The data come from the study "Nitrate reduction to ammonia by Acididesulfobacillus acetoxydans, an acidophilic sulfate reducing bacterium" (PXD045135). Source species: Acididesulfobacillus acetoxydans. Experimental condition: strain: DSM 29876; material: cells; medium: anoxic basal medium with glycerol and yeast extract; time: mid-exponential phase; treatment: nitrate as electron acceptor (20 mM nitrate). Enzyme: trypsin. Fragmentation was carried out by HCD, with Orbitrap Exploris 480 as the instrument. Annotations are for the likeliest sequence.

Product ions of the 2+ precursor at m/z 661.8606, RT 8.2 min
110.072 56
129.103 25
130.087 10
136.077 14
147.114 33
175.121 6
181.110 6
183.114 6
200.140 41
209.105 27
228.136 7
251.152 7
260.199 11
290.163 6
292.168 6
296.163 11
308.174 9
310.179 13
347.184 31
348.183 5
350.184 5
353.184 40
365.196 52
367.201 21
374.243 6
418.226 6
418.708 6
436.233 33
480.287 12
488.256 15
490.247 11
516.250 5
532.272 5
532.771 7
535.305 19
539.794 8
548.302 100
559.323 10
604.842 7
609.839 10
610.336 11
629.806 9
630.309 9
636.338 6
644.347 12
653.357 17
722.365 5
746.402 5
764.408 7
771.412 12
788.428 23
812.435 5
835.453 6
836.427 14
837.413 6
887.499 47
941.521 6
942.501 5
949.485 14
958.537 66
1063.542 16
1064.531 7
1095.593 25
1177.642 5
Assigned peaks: imm H (110.07); y1-H2O (129.10); y1-NH3 (130.09); y1 (147.11); int HA-CO (181.11); a2 (200.14); int HA (209.11); b2 (228.14); int IH (251.15); y2 (260.20); int HAV (308.17); b3-H2O (347.18); b3 (365.20); y3 (374.24); b8²⁺ (418.23); b4 (436.23); b10²⁺ (532.27); b5 (535.31); y10-NH3²⁺ (539.79); y10²⁺ (548.30); y5 (559.32); y11²⁺ (604.84); p-NH3²⁺ (653.36); b7-H2O (746.40); b7 (764.41); y7-NH3 (771.41); y7 (788.43); b8 (835.45); y8 (887.50); y9-NH3 (941.52); b9 (949.49); y9 (958.54); b10 (1063.54); y10 (1095.59)
Proposed sequence: NIHAVQTANNIK
P(correct): 0.90
Formula: C56H95N19O18
Mass error: -2.7 ppm
Backbone bonds with an ion: 10 of 11
Protein match: Type III restriction enzyme, res subunit (DEACI_1511, A0A8S0W2P7)
Taxon: Acididesulfobacillus acetoxydans
Residues whose order the peaks leave open: Q6-T7